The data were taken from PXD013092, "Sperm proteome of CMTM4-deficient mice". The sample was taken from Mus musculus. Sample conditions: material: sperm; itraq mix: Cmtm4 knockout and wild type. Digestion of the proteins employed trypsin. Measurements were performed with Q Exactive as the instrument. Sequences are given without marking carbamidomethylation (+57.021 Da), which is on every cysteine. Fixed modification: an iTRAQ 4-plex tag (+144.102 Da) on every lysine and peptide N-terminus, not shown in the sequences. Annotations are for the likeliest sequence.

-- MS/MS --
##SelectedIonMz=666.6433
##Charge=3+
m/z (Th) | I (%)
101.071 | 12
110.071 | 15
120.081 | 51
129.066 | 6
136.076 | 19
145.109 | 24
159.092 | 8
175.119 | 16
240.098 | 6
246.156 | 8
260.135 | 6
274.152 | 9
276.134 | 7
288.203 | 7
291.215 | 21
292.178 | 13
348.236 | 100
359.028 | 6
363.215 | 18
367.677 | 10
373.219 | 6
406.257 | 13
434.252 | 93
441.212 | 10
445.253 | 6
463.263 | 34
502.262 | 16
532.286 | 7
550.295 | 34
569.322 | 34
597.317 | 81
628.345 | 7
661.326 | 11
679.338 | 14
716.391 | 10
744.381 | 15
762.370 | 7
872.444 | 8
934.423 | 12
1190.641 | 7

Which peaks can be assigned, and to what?
y2 at 348.236, b3 at 434.252, b4 at 597.317, Imm-F at 120.081, y3 at 463.263, y4 at 550.295, a4 at 569.322, intact tag at 145.109, y1 at 291.215, Imm-Y at 136.076, b2 at 363.215, b5 at 744.381, y5 at 679.338, a3 at 406.257, b1 at 292.178, y8-CH4SO at 934.423, Imm-Q at 101.071, y5-H2O at 661.326, a5 at 716.391, b6 at 872.444, y4-H2O at 532.286, y6-CH4SO at 762.370, int(FQ) at 276.134, y3-H2O at 445.253

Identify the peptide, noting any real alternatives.
FAAYFQQGDM(+15.99)ESN(+0.98)GK
Chance of being right: 99%
Alternative assignments: -

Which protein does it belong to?
Glucose-6-phosphate isomerase (Gpi, P06745), residues 348 to 362.